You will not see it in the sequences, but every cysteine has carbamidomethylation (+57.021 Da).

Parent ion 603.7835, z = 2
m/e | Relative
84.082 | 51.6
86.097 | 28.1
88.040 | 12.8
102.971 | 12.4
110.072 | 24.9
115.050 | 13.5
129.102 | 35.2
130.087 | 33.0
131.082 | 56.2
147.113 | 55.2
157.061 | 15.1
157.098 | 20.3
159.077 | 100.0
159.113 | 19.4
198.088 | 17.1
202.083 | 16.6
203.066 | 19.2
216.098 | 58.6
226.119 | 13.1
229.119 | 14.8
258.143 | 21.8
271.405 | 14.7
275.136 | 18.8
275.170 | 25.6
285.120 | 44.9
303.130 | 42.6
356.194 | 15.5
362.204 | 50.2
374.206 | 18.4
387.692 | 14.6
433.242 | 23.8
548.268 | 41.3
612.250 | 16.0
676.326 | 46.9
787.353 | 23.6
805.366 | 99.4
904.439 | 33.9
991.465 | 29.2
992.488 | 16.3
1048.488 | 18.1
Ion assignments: 147.113 (y1) | 275.170 (y2) | 362.204 (y3) | 433.242 (y4) | 548.268 (y5) | 676.326 (y6) | 805.366 (y7) | 904.439 (y8) | 991.465 (y9) | 1048.488 (y10) | 159.077 (b2) | 216.098 (b3) | 303.130 (b4) | 129.102 (y1-H2O) | 130.087 (y1-NH3) | 258.143 (y2-NH3) | 787.353 (y7-H2O) | 198.088 (b3-H2O) | 285.120 (b4-H2O) | 131.082 (a2) | 275.136 (a4) | 115.050 (internal GG) | 202.083 (internal GGS) | 229.119 (internal VE) | 84.082 (imm(K-NH3)) | 88.040 (imm(D))
Leading candidate: TGGSVEQDASQK
Match confidence: 99%
Chemical formula: C47H79N15O22
Mass error: +0.0 ppm
Backbone bonds with an ion: 10 of 11
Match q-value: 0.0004
Order taken from the database: T1-G2

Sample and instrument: Cleavage enzyme: trypsin. Fragmentation mode: HCD.